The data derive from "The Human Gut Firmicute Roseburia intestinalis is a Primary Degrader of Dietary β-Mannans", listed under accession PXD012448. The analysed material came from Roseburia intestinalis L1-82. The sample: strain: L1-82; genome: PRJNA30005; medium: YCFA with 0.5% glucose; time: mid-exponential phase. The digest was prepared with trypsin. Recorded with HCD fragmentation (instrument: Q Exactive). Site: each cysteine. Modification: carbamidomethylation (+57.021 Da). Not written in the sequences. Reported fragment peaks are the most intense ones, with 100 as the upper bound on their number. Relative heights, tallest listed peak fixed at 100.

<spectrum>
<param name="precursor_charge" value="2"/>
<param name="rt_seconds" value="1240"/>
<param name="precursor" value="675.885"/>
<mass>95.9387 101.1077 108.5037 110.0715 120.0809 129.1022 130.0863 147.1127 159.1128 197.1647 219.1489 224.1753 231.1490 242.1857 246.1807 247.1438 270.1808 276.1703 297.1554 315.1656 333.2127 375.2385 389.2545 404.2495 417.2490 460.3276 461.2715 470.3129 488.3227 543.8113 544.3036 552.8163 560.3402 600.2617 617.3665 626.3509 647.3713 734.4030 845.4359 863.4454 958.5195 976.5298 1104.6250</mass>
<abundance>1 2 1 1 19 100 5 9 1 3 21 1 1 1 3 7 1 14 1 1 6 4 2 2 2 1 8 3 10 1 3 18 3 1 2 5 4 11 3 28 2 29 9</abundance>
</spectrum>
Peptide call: VFKIESSVGASVK
Confidence: almost certain, 99%
Close rivals: none close
Mods: none
Elemental formula: C61H103N15O19
Share of listed intensity explained: 95%
Cleavages seen: 12 of 12
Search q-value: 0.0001
Protein's organism: Roseburia intestinalis
Fragment matches: y1-H2O (129.1022), y10 (976.5298), y9 (863.4454), a2 (219.1489), imm. F (120.0809), y11(2+) (552.8163), int FK (276.1703), y8 (734.4030), b4 (488.3227), y11 (1104.6250), y1 (147.1127), y5 (461.2715), b2 (247.1438), y3 (333.2127), y1-NH3 (130.0863), y12(2+) (626.3509), b3 (375.2385), y7 (647.3713), y2 (246.1807), b4-H2O (470.3129), y9-H2O (845.4359), y6 (560.3402), y10-H2O (958.5195), b5 (617.3665), int FKI (389.2545), imm. K (101.1077), y4 (404.2495), int KI (242.1857), a4 (460.3276), int SVGA (315.1656), y11-H2O(2+) (543.8113)